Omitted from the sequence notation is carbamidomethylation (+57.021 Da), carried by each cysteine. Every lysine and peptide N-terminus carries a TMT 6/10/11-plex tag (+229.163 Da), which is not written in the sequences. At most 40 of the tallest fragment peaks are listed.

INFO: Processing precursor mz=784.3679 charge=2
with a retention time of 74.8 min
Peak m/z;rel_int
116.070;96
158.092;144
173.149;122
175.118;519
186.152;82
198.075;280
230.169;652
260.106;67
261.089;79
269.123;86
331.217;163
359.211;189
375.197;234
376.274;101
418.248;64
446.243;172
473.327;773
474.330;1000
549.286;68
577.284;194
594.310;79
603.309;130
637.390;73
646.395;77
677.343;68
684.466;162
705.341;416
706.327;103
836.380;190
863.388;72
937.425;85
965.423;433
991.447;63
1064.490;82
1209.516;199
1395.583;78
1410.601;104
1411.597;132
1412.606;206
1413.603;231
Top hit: ESMQMQ(deam)VEAER
Confidence: firm
Not ruled out: none found
PTMs: deamidation on Q6 | Formula: C60[13C]4H107N16[15N]O24S2 | Monoisotopic mass: 1566.7221 Da | Intensity explained: 53% | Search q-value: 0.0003 | From protein: Stomatin-like protein 2, mitochondrial (STOML2, Q9UJZ1) | Residues whose order the peaks leave open: A9-E10
Explained peaks: 158.092 -> y1-NH3+ | 175.118 -> y1+ | 230.169 -> whole tag | 260.106 -> int. MQ | 261.089 -> int. MQ(deam) | 331.217 -> a1+ | 359.211 -> b1+ | 375.197 -> y3+ | 418.248 -> a2+ | 446.243 -> b2+ | 549.286 -> a3+ | 577.284 -> b3+ | 603.309 -> y5+ | 677.343 -> a4+ | 705.341 -> b4+ | 836.380 -> b5+ | 863.388 -> y7+ | 937.425 -> a6+ | 965.423 -> b6+ | 991.447 -> y8+ | 1064.490 -> b7+ | 1209.516 -> y10+

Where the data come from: Sampled organism(s): Homo sapiens. Experimental condition: strain: HuCCT1; material: biliary tract cancer cells; extract: whole proteome. Protease: trypsin. Acquisition was done on Q Exactive.